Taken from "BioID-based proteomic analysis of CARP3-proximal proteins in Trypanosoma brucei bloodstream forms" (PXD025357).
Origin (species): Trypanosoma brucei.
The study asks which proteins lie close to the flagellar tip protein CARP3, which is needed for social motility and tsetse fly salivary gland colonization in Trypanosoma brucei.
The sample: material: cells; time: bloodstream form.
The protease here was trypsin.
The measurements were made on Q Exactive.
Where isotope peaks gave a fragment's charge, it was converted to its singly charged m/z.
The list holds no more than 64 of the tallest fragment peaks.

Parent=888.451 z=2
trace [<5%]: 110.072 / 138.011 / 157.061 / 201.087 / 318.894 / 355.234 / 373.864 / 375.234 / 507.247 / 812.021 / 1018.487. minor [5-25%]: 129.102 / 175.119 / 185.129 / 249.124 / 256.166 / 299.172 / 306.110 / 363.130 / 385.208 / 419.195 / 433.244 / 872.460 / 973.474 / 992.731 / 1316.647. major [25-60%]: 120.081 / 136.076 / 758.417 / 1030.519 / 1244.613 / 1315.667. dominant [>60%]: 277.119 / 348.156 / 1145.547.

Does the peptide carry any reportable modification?
No reportable modification.

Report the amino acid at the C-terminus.
Arginine (R)

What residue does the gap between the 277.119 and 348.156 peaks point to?
Gap 71.037: alanine (A), residue mass 71.037.

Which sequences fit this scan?
FEAIAVDGTNPATNSLR
Reliability: firm, 99%
Other possibilities: none

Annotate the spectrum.
175.119 y1 +R, 375.234 y3 +SL, 758.417 y7, 872.460 y8 +N, 1030.519 y10 +GT, 1145.547 y11 +D, 1244.613 y12 +V, 1315.667 y13 +A, 277.119 b2 +FE, 348.156 b3 +A, 1018.487 b10, 507.247 y10-NH3²⁺, 249.124 a2, 185.129 int AI, 201.087 int EA, 256.166 int AIA, 355.234 int AIAV, 385.208 int EAIA, 120.081 imm. F

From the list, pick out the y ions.
y1, y3, y7, y8, y10, y11, y12 and y13.

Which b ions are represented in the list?
b2, b3 and b10.

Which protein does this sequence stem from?
Uncharacterized protein (Tb06.5F5.940, Q583L9), residues 2883 to 2899.